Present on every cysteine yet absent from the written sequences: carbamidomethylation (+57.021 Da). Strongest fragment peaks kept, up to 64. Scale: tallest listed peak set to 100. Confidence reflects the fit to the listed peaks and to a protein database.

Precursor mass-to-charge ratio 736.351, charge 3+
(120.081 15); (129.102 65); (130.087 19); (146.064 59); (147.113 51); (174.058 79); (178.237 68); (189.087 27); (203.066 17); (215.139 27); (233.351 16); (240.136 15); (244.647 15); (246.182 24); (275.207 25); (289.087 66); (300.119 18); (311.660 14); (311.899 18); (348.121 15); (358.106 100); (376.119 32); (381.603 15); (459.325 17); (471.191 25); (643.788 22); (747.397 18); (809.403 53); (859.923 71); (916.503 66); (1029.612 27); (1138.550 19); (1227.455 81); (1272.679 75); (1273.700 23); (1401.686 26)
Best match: (+42.01)-MDSITSEEGGEIENVDAIKK (high)
Modified residues: acetylation on the N-terminus
Calculated mass: 2206.0311 Da
Explained intensity: 69%
From protein: Uncharacterized protein LOC113492901 isoform X1 (LOC113492901, A0A7E5VDS4)
Position in protein: 95-114
Taxon: Trichoplusia ni
Order not shown by the fragments: S6-E8, G9-E11, E13-D16, A17-I18
Fragment assignments:
(120.081 15) "unassigned"; (129.102 65) "y1-H2O"; (130.087 19) "y1-NH3"; (146.064 59) "a1"; (147.113 51) "y1"; (174.058 79) "b1"; (178.237 68) "unassigned"; (189.087 27) "int. TS"; (203.066 17) "int. DS"; (215.139 27) "int. IT"; (233.351 16) "unassigned"; (240.136 15) "unassigned"; (244.647 15) "unassigned"; (246.182 24) "unassigned"; (275.207 25) "y2"; (289.087 66) "b2"; (300.119 18) "unassigned"; (311.660 14) "unassigned"; (311.899 18) "unassigned"; (348.121 15) "a3"; (358.106 100) "b3-H2O"; (376.119 32) "b3"; (381.603 15) "unassigned"; (459.325 17) "y4"; (471.191 25) "b4-H2O"; (643.788 22) "unassigned"; (747.397 18) "unassigned"; (809.403 53) "y15^2+"; (859.923 71) "y16^2+"; (916.503 66) "y8"; (1029.612 27) "y9"; (1138.550 19) "unassigned"; (1227.455 81) "unassigned"; (1272.679 75) "y12"; (1273.700 23) "unassigned"; (1401.686 26) "unassigned"

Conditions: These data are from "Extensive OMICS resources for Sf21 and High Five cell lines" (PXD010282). Species in the dataset: Spodoptera frugiperda and Trichoplusia ni. Conditions of this sample: strain: High Five; material: cells; extract: tryptic peptides, high pH reversed-phase prefractionated; method: MaxQuant Andromeda peak list, HCD FTMS. Digestion: trypsin. Fragment m/z values are singly charged equivalents where a charge could be assigned, and as recorded otherwise.